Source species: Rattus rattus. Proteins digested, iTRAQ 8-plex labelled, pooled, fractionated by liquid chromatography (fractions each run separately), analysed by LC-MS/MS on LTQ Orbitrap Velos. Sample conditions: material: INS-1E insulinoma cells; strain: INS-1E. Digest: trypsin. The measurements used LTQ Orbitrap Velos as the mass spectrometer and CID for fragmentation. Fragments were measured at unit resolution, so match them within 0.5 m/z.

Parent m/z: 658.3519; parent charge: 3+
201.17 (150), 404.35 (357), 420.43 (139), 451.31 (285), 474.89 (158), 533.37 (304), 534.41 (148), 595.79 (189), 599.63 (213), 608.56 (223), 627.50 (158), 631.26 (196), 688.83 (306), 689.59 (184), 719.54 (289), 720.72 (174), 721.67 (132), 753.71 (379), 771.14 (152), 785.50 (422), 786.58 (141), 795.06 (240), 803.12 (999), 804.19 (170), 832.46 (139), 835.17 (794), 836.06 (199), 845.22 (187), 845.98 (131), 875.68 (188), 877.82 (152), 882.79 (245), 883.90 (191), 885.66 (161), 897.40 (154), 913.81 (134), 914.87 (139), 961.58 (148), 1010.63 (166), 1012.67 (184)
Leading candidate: [iTRAQ8plex]-VEGELEEM[Oxidation]ERK[iTRAQ8plex]
Confidence: 99%
Alternative assignments: nothing close
Modifications: an iTRAQ 8-plex tag on the N-terminus, oxidation on M8 and an iTRAQ 8-plex tag on K11; Chemical formula: C69[13C]14H141N21[15N]2O29S; Share of listed intensity explained: 23%; Cleavages seen: 5 of 10; Neutral mass: 1972.034 Da
Marked peaks: 404.35 b1, 451.31 y1, 533.37 b2, 719.54 b4 or y3-NH3, 785.50 y10²⁺, 832.46 b5, 961.58 b6, 1012.67 y5